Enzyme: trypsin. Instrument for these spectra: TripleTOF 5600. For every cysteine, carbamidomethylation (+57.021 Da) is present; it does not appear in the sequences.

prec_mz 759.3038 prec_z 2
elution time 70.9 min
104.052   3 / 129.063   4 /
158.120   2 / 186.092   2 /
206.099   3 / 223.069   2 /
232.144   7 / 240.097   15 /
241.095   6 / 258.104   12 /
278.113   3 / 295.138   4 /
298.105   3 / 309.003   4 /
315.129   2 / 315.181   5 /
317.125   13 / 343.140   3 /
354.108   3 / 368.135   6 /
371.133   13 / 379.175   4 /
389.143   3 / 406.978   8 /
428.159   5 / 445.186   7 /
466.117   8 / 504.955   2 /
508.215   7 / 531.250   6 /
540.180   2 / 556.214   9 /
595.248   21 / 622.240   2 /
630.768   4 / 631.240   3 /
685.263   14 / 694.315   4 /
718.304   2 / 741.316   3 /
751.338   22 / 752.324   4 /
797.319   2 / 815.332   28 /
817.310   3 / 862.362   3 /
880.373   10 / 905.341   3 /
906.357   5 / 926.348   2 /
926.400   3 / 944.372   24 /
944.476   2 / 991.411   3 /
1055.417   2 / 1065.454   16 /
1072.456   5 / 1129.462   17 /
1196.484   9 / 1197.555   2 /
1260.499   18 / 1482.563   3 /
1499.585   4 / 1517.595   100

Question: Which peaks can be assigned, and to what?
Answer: 104.052 imm(M) | 232.144 y2 | 240.097 b2-H2O | 258.104 b2 | 315.129 int GQE | 317.125 int QMG | 371.133 b3-H2O | 379.175 y3 | 389.143 b3 | 428.159 b4-H2O | 445.186 int QMGQ | 508.215 y4 | 531.250 y5-CH4SO | 556.214 b5-H2O | 595.248 y5 | 622.240 y11-NH3++ | 685.263 b6-H2O | 694.315 y6-CH4SO | 751.338 y7-CH4SO | 797.319 y7-H2O | 815.332 y7 | 880.373 y8-CH4SO | 905.341 b8-H2O | 944.372 y8 | 1055.417 y9-NH3 | 1065.454 y10-CH4SO | 1072.456 y9 | 1129.462 y10 | 1260.499 y11 | 1517.595 parent

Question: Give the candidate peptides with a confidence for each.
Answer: EQMGQEGYSEM(ox)GR
Reliability: 99%
Runners-up: n/a

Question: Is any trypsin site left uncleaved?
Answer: No missed sites.

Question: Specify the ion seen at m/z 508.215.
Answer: Ion: y4. m/z: 508.215. Corresponds to the last 4 residues (EMGR), charge 1+.

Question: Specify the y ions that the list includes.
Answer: y2, y3, y4, y5, y7, y8, y9, y10 and y11.

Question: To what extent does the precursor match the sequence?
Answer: The calculated m/z comes out at 759.3034, for an error of +0.5 ppm.